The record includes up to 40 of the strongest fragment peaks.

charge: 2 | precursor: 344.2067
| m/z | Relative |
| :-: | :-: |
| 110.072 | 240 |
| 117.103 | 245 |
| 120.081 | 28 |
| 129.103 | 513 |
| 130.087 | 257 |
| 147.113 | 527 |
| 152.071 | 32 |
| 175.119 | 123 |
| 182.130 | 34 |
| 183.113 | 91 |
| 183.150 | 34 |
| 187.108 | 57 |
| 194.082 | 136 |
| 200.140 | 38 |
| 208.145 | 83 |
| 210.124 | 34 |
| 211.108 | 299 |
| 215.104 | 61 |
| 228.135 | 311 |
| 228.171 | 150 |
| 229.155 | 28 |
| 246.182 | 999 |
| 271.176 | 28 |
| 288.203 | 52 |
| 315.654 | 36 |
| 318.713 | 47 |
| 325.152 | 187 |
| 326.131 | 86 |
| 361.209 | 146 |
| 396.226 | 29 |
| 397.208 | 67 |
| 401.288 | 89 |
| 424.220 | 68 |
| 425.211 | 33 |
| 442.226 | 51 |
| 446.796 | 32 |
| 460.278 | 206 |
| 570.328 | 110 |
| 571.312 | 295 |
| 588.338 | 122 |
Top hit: VQVDVK
Assignment confidence: secure, 99%
Mods: none | Monoisotopic mass: 686.3963 Da | Precursor error: +3.7 ppm | Matched intensity: 70% | Observed mass: 686.399 Da | Residues whose order the peaks leave open: none
Marked peaks: 129.103 is y1-H2O, 130.087 is y1-NH3, 147.113 is y1, 187.108 is VD-CO internal, 200.140 is a2, 210.124 is b2-H2O, 211.108 is b2-NH3, 215.104 is VD internal, 228.135 is b2, 228.171 is y2-H2O, 229.155 is y2-NH3, 246.182 is y2, 361.209 is y3, 424.220 is b4-H2O, 460.278 is y4, 570.328 is y5-H2O, 571.312 is y5-NH3, 588.338 is y5

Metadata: The sample analysed here came from Homo sapiens. The digesting enzyme was trypsin. Peptide fragmentation: HCD.